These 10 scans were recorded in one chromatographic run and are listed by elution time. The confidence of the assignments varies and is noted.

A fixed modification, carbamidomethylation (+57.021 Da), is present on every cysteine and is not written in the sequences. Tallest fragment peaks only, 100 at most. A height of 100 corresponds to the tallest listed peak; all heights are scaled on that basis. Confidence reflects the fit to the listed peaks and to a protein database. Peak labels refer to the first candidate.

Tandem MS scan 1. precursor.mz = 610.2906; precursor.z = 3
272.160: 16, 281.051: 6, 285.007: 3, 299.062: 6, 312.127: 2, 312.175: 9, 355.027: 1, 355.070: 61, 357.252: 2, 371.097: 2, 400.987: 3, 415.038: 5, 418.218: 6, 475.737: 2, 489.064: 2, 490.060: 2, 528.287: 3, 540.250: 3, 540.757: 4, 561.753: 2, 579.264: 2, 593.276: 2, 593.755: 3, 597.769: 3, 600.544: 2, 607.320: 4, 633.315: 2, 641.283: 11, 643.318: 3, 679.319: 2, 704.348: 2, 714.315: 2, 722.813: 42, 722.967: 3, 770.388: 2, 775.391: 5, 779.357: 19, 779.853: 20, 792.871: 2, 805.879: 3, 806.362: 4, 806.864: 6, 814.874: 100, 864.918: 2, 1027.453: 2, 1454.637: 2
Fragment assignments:
272.160,b3+
312.175,y2+
418.218,y6++
475.737,y7++
540.250,y8++
540.757,y8++ iso1
597.769,y9++
641.283,y10++
679.319,y5+
722.813,y11++
779.357,y12++
779.853,y12++ iso1
805.879,y13-H2O++
806.362,y13-NH3++
806.864,y13-NH3++ iso1
814.874,y13++
Interpretation: TVAIYSDEDRTHEHR, almost certain, 99%
Monoisotopic mass: 1827.8500 Da | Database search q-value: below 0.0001 | From protein: Pyruvate carboxylase (pyc, Q1D5L2) | Protein positions: 32-46 | Species: Myxococcus xanthus | Neutral mass: 1827.850 Da

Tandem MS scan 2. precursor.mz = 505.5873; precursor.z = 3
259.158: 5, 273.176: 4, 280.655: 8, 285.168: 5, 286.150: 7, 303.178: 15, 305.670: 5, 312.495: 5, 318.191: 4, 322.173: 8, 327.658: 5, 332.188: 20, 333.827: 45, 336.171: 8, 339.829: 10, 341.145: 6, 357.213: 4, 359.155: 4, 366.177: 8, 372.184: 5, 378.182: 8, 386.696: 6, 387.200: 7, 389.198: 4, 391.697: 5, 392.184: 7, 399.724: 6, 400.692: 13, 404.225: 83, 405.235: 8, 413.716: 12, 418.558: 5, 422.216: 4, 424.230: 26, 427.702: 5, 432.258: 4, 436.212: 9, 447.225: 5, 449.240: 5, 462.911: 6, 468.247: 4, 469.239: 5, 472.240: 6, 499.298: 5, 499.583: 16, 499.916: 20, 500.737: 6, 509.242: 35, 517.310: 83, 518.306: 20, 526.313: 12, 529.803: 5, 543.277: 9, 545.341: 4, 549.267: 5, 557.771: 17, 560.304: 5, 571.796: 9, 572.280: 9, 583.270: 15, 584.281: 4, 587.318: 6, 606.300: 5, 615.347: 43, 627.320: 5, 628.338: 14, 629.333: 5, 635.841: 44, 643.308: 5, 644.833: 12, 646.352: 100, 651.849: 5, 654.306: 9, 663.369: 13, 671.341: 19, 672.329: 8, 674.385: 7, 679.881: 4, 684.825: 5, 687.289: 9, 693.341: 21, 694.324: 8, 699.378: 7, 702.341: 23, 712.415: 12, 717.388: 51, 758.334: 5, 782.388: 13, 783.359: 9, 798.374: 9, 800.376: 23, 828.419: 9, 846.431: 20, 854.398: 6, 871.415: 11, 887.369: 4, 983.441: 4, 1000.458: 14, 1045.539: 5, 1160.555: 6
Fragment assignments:
273.176,y4++
424.230,y10+++
432.258,y3+
499.583,precursor-H2O+++
499.916,precursor-NH3+++
529.803,y8++
545.341,y4+
587.318,y9++
635.841,y10++
674.385,y5+
684.825,b11++
694.324,b6-H2O+
Interpretation: EDPDRVEELERK, highly likely, 90%
Monoisotopic mass: 1513.7372 Da | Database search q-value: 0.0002 | From protein: General secretion protein E N-terminal domain protein (MXAN_6863, Q1CX93) | Protein positions: 252-263 | Species: Myxococcus xanthus | Neutral mass: 1513.740 Da
Further peaks fit a co-eluting peptide: LDKDAQEAELTQR/3 at m/z 506.26, with y2+ 303.178, b3+ 357.213, y3+ 404.225, b4+ 472.240, y4+ 517.310, b5+ 543.277, y5+ 646.352, b6+ 671.341, y6+ 717.388, b7+ 800.376, y7+ 846.431, b8+ 871.415, b9+ 1000.458, y10+ 1160.555

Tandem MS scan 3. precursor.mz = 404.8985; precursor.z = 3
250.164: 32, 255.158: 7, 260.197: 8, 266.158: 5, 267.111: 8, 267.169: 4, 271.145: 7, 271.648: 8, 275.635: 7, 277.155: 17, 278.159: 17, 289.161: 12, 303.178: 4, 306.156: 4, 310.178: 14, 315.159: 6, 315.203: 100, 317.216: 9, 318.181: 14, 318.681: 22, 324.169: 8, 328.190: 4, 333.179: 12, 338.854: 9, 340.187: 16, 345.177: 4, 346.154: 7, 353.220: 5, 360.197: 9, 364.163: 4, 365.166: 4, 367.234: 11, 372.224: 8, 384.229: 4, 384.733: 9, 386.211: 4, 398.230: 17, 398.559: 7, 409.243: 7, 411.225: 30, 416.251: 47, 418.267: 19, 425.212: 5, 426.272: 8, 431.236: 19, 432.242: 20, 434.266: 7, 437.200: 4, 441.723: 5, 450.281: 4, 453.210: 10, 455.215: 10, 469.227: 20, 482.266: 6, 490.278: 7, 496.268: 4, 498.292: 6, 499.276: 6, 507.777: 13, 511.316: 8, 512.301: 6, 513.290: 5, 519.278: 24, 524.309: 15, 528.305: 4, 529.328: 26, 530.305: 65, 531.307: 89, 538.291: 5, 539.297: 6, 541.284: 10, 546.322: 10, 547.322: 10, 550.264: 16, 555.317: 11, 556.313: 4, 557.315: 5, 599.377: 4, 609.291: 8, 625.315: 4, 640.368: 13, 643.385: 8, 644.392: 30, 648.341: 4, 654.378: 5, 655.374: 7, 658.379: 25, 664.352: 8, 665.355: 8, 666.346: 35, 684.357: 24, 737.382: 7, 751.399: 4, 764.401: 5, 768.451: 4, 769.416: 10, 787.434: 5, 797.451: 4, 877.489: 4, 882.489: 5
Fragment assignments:
278.159,b5++
315.203,y3+
340.187,int(PIE)
409.243,b4-NH3+
416.251,y4+
426.272,b4+
469.227,int(PIEE)
490.278,y9-H2O++
499.276,y9++
511.316,y5-H2O+
512.301,y5-NH3+
529.328,y5+
538.291,b5-NH3+
555.317,b5+
640.368,y6-H2O+
658.379,y6+
666.346,b6-H2O+
684.357,b6+
769.416,y7-H2O+
787.434,y7+
797.451,b7+
882.489,y8-H2O+
Interpretation: SKPIEELTPAK, almost certain, 99%
Monoisotopic mass: 1211.6762 Da | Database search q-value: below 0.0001 | From protein: Electron transfer flavoprotein subunit beta (etfB, Q1CZW6) | Protein positions: 212-222 | Species: Myxococcus xanthus | Neutral mass: 1211.674 Da
Further peaks fit a co-eluting peptide: YLVAGGAR/2 at m/z 403.73, with b2+ 277.155, y3+ 303.178, y4+ 360.197, y5+ 431.236, y6+ 530.305

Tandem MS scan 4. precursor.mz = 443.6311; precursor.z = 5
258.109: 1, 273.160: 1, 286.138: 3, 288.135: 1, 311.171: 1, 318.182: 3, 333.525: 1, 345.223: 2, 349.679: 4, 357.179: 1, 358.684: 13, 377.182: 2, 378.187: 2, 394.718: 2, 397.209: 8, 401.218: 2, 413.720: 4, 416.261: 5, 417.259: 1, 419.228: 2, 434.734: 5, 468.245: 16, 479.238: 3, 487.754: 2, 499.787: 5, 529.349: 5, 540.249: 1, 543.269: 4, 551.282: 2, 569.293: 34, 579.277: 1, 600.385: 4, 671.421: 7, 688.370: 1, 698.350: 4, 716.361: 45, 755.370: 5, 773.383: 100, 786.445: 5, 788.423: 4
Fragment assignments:
333.525,y9+++
394.718,y7++
413.720,b7++
479.238,b8++
499.787,y9++
543.269,b9++
788.423,y7+
Interpretation: LNHHPVQMQMPIGAEDRLK, highly likely, 90%
Monoisotopic mass: 2213.1198 Da | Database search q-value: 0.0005 | From protein: Elongation factor G 1 (fusA1, Q1D9P5) | Protein positions: 158-176 | Species: Myxococcus xanthus | Neutral mass: 2213.119 Da
Further peaks fit a co-eluting peptide: VDAALAGIR/2 at m/z 443.26, with b3+ 286.138, y3+ 345.223, b4+ 357.179, y4+ 416.261, y5+ 529.349, y6+ 600.385, y7+ 671.421, y8+ 786.445

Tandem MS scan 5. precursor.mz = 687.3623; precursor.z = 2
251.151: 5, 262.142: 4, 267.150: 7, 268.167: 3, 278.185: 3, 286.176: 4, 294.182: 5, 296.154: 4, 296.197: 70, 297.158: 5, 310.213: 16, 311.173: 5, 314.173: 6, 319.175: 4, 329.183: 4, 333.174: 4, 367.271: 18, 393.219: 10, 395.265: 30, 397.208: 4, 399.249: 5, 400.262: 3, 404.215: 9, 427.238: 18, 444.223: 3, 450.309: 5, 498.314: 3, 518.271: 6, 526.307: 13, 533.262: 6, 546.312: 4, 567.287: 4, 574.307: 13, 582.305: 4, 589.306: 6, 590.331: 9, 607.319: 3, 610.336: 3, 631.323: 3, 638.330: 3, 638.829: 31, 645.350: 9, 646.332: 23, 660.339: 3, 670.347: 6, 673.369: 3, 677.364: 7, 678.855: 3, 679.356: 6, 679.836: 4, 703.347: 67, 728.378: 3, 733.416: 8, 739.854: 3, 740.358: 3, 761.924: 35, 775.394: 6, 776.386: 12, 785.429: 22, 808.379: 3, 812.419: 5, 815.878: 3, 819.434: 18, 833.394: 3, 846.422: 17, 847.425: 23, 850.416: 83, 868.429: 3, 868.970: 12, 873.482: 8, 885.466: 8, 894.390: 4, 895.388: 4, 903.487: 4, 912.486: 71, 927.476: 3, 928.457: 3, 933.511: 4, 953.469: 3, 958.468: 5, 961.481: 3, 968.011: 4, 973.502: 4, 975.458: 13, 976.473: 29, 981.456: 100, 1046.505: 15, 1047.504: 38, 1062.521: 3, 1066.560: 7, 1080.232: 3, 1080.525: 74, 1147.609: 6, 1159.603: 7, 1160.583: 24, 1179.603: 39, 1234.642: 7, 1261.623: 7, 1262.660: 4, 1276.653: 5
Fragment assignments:
262.142,y2+
310.213,b3-H2O+
333.174,y3+
404.215,y4+
533.262,y5+
646.332,y6+
678.855,precursor-NH3++
679.356,precursor-NH3++ iso1
728.378,b7+
775.394,y7+
846.422,y8+
975.458,y9+
1046.505,y10+
1159.603,y11+
Interpretation: LTLAEAELEAADK, highly likely, 90%
Monoisotopic mass: 1372.7086 Da | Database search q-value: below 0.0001 | From protein: Inner membrane protein YqiK (MXAN_3571, Q1D6G2) | Protein positions: 422-434 | Species: Myxococcus xanthus | Neutral mass: 1372.710 Da

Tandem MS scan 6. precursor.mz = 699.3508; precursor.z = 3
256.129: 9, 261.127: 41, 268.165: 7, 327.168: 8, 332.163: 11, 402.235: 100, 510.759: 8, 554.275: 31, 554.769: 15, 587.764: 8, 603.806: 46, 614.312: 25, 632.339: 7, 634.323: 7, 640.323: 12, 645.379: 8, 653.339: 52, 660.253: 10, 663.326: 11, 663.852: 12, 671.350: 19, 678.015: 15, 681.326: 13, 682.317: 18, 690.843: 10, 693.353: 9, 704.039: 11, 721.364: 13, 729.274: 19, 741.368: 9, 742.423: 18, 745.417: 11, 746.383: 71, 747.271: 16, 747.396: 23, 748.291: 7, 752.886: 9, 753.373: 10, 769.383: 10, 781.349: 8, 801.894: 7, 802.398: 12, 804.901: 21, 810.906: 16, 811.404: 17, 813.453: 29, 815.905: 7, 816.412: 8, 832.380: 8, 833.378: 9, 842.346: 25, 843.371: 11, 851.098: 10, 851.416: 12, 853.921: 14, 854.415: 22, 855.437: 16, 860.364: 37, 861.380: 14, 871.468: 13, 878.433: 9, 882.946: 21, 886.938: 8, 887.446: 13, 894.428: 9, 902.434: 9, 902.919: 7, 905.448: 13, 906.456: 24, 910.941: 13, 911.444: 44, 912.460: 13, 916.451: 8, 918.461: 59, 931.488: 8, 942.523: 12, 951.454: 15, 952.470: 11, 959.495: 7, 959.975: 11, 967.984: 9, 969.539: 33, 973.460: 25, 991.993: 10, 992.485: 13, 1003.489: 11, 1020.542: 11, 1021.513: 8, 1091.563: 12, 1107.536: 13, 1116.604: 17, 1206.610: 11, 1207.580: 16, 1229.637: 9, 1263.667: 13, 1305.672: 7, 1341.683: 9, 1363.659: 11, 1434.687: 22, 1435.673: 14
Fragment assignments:
256.129,int(PSA)
261.127,b2+
268.165,b3-CH4SO+
332.163,b3+
402.235,y4+
614.312,y6+
632.339,y12++
678.015,precursor-CH4SO+++
693.353,precursor-H2O+++
742.423,y7+
747.396,y14++
804.901,y15++
813.453,y8+
833.378,b8+
882.946,y17++
887.446,b17-H2O++
918.461,y18++
969.539,y10+
991.993,y19++
1116.604,y11+
1263.667,y12+
Interpretation: IM[+15.9949]AGVDTEFFGVAKPDPSAK, almost certain, 99%
Monoisotopic mass: 2095.0296 Da | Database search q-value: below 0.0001 | From protein: Energy-dependent translational throttle protein EttA (mac1, Q1DEU5) | Protein positions: 51-70 | Species: Myxococcus xanthus | Neutral mass: 2095.031 Da

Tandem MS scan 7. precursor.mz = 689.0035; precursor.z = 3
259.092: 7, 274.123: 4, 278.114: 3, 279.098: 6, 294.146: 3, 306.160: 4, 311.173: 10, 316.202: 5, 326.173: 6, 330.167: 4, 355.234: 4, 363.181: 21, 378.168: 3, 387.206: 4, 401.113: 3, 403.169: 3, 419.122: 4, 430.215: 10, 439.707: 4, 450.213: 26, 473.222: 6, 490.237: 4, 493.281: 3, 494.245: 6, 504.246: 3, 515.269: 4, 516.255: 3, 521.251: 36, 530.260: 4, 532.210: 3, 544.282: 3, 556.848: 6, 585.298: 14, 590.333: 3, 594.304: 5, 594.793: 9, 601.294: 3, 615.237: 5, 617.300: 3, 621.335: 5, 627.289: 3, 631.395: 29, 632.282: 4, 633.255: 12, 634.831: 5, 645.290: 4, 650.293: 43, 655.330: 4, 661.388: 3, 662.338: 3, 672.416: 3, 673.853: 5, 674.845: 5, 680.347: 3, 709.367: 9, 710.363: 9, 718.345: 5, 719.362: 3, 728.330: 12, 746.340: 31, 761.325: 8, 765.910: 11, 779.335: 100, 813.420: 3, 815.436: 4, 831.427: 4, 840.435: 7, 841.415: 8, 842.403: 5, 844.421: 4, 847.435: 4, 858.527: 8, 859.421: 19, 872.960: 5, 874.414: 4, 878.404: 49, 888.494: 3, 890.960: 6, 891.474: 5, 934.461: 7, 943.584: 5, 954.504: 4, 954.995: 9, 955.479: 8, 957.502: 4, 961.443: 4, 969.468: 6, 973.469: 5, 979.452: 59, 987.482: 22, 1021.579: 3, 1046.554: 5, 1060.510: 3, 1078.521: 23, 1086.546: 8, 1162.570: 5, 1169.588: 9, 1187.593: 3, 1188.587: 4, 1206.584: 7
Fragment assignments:
259.092,int(EE)
274.123,int(CL)
306.160,y2+
326.173,b3-H2O+
330.167,int(TVE)
355.234,int(LLQ)
363.181,y3+
387.206,int(CLL)
401.113,int(EEC-H2O)
419.122,int(EEC)
439.707,y8++
450.213,y4+
473.222,b4+
521.251,y5+
532.210,int(EECL)
594.793,y11-H2O++
632.282,y6-H2O+
633.255,b5+
650.293,y6+
718.345,a6+
728.330,b6-H2O+
746.340,b6+
761.325,y7-H2O+
779.335,y7+
831.427,a7+
841.415,b7-H2O+
859.421,b7+
878.404,y8+
961.443,y9-H2O+
969.468,b8-H2O+
979.452,y9+
987.482,b8+
1060.510,y10-H2O+
1078.521,y10+
1086.546,b9+
1169.588,b10-H2O+
1187.593,b10+
1188.587,b10+ iso1
1206.584,y11+
Interpretation: LTEECLLQVTVEEASGMR, almost certain, 99%
Monoisotopic mass: 2063.9867 Da | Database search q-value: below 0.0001 | From protein: DnaK family protein (MXAN_3474, Q1D6Q3) | Protein positions: 471-488 | Species: Myxococcus xanthus | Neutral mass: 2063.989 Da

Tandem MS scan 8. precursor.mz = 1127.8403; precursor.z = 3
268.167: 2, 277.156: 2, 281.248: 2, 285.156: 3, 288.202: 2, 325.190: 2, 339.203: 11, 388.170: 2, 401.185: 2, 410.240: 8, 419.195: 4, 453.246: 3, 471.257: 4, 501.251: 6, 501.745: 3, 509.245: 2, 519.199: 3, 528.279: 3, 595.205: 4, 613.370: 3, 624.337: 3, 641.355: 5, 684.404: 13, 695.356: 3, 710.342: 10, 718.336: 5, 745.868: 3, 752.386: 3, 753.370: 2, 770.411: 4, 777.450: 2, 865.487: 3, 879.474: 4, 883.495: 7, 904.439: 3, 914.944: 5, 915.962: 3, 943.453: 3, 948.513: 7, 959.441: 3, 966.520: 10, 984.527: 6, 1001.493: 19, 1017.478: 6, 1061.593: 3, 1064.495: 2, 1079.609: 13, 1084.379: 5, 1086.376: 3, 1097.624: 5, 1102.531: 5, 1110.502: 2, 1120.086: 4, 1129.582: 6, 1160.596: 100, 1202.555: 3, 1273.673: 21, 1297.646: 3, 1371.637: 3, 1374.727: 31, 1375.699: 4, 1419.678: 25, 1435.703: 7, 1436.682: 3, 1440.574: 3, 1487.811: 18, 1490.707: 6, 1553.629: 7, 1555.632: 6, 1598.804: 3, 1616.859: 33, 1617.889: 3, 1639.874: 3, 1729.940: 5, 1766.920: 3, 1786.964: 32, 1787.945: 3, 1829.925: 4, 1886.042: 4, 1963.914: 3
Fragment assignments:
501.251,y10++
595.205,b6+
710.342,y14++
745.868,y15++
904.439,y9+
1001.493,y10+
1084.379,b11+
1102.531,y11+
1419.678,y14+
1490.707,y15+
1553.629,b15+
Interpretation: MMSGGMPGMGM[+15.9949]PMQLPQIAPGYTPPMGQAAMAK, about even, 45%; alternatively MMSGGMPGM[+15.9949]GMPMQLPQIAPGYTPPMGQAAMAK, about even, 40%
The peaks do not settle the modification site.
Neutral mass: 3380.499 Da

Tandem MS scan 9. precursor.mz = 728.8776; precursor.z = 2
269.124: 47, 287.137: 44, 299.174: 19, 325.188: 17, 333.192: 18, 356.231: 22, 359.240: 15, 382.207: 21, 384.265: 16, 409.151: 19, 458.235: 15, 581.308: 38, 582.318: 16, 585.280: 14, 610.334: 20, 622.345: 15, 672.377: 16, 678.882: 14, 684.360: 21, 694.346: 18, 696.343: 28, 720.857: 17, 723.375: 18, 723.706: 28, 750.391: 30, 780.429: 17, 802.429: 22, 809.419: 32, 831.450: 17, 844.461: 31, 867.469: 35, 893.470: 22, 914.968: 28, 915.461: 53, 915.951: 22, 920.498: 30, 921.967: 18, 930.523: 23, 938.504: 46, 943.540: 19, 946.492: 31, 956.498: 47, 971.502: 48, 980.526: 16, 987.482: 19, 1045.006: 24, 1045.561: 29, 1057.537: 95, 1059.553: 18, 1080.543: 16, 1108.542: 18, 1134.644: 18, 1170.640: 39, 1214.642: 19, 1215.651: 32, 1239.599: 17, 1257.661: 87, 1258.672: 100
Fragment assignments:
269.124,b3-H2O+
287.137,b3+
333.192,y2+
382.207,b4-H2O+
581.308,y4+
684.360,y11-H2O++
696.343,y5+
809.419,y6+
956.498,y7+
1057.537,y8+
1170.640,y9+
1257.661,y10+
1258.672,y10+ iso1
Interpretation: AQSLTFLDTFWK, almost certain, 99%
Monoisotopic mass: 1455.7398 Da | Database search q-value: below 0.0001 | From protein: Transporter, MotA/TolQ/ExbB proton channel family (MXAN_5753, Q1D0D3) | Protein positions: 55-66 | Species: Myxococcus xanthus | Neutral mass: 1455.741 Da

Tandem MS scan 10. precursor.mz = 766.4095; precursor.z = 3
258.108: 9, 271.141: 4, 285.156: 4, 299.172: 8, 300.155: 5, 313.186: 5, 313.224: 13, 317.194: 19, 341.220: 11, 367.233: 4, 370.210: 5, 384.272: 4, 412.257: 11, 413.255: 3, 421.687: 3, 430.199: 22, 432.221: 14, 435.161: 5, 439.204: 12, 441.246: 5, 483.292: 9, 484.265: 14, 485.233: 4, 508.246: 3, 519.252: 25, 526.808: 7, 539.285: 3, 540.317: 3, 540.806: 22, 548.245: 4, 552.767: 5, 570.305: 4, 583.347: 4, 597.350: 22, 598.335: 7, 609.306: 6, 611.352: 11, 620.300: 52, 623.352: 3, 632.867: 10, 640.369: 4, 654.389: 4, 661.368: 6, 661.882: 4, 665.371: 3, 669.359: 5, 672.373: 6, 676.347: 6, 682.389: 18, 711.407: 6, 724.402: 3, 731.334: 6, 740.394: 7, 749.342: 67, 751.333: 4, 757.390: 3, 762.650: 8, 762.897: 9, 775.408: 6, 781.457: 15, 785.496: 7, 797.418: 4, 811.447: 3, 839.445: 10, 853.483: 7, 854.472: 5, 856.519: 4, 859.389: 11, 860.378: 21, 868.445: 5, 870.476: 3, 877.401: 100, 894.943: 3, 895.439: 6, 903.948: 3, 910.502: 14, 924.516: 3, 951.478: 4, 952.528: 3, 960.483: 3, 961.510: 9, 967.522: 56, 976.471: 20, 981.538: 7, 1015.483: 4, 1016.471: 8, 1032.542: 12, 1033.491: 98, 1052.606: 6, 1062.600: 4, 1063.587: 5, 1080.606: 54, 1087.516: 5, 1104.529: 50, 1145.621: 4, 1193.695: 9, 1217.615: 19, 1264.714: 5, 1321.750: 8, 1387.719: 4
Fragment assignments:
258.108,int(QE)
271.141,int(AAQ)
285.156,int(GVQ)
299.172,int(QAV)
300.155,int(AVE)
313.186,int(AVAA)
313.224,a4+
317.194,y3+
341.220,b4+
370.210,int(VAAQ)
412.257,b5+
430.199,y8-H2O++
432.221,y4+
439.204,y8++
483.292,b6+
508.246,y10-H2O++
519.252,y5+
552.767,y11++
609.306,y12++
611.352,b7+
620.300,y6+
682.389,b8+
731.334,y7-H2O+
749.342,y7+
781.457,b9+
859.389,y8-H2O+
860.378,y8-NH3+
877.401,y8+
910.502,b10+
967.522,b11+
976.471,y9+
1015.483,y10-H2O+
1016.471,y10-NH3+
1033.491,y10+
1052.606,a12+
1062.600,b12-H2O+
1063.587,b12-NH3+
1080.606,b12+
1104.529,y11+
1193.695,b13+
1217.615,y12+
1321.750,b15+
1387.719,y14+
Interpretation: LGAVAAQAVEGILAGVQETSDAAR, almost certain, 99%
Monoisotopic mass: 2296.2023 Da | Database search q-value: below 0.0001 | Neutral mass: 2296.207 Da
Further peaks fit a co-eluting peptide: QHDALLGAEDPKLSEMALLASVVHTYQK/4 at m/z 766.90, with y4+ 539.285, y6+ 775.408, y8+ 961.510, y9+ 1032.542

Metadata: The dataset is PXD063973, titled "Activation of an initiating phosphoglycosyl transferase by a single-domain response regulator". Material from Myxococcus xanthus DK 1622 was analysed. Conditions of this sample: strain: DK1622 background; material: cells. The proteins had been digested by trypsin. Setup: Orbitrap Exploris 480, HCD.